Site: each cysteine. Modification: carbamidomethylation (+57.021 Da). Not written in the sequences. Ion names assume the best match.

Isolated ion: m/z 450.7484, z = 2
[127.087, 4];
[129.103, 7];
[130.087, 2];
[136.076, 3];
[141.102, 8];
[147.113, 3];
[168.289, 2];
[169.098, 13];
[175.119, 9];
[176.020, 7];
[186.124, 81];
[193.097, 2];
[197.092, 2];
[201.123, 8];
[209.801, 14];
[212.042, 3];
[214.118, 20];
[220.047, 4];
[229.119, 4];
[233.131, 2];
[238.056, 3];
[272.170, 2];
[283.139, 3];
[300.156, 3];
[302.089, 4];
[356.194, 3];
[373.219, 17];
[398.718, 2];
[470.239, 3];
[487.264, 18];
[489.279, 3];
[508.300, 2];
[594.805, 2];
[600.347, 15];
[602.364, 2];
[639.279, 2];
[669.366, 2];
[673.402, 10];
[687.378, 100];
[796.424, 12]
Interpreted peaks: 175.12 (y1), 186.12 (a2), 197.09 (b2-NH3), 201.12 (SL internal), 214.12 (b2), 283.14 (b3-H2O), 356.19 (y3-NH3), 373.22 (y3), 470.24 (y4-NH3), 487.26 (y4), 600.35 (y5), 669.37 (y6-H2O), 687.38 (y6)
First choice: NVSLNPTR
P(correct): 99%
Modified residues: none
Formula: C37H65N13O13
Explained intensity: 69%
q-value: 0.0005

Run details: Sample conditions: organism: Liquorilactobacillus hordei; strain: TMW 1.1822; material: whole culture cells; treatment: none (single culture); time: 10 hour; medium: water kefir medium. Digestion was done with trypsin. Instrument: Q Exactive HF (fragmentation by HCD).